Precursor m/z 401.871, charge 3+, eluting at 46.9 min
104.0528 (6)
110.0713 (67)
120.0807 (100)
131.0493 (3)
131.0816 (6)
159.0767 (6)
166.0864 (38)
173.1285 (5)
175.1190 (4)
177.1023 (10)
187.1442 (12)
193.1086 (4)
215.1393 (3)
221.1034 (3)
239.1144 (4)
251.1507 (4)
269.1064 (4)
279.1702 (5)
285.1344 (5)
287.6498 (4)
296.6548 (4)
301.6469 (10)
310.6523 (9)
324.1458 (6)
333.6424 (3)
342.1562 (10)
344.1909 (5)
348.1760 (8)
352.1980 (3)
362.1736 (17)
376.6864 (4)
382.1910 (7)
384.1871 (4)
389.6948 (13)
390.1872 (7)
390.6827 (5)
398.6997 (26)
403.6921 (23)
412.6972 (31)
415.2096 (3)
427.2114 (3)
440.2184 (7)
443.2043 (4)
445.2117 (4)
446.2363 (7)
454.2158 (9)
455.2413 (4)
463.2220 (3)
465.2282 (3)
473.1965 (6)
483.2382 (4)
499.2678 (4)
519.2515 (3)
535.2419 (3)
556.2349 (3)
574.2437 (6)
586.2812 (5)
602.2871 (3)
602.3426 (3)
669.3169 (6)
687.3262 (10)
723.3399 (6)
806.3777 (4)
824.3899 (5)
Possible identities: {"TGFHMLHTLF": "very strong, 99%"}
Modified residues: none; Chemical formula: C57H82N14O13S; Theoretical neutral mass: 1202.5906 Da; Backbone bonds with an ion: 7 of 9; Precursor neutral mass: 1202.591 Da; Peptide ends: one end was not made by the enzyme; Order not shown by the fragments: T1-G2, F3-H4
Matched peaks: 120.08 -> immonium F, 110.07 -> immonium H, 166.09 -> y1+, 412.70 -> b7++, 403.69 -> b7-H2O++, 187.14 -> internal TL-CO, 342.16 -> internal GFH, 687.33 -> b6+, 454.22 -> b8-H2O++, 382.19 -> internal HML, 131.08 -> a2+, 159.08 -> b2+, 574.24 -> b5+, 669.32 -> b6-H2O+, 473.20 -> internal GFHM, 104.05 -> immonium M, 824.39 -> b7+, 285.13 -> internal FH, 279.17 -> y2+, 443.20 -> b4+, 483.24 -> internal MLHT, 269.11 -> internal HM, 806.38 -> b7-H2O+, 239.11 -> internal HT, 251.15 -> internal LH, 499.27 -> y4-H2O+, 556.23 -> b5-H2O+, 463.22 -> b8++, 519.25 -> internal HMLH, 352.20 -> internal LHT, 215.14 -> internal TL, 221.10 -> internal HT-H2O, 415.21 -> a4+

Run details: Peptides were generated by digestion with trypsin. Fragmentation type: HCD.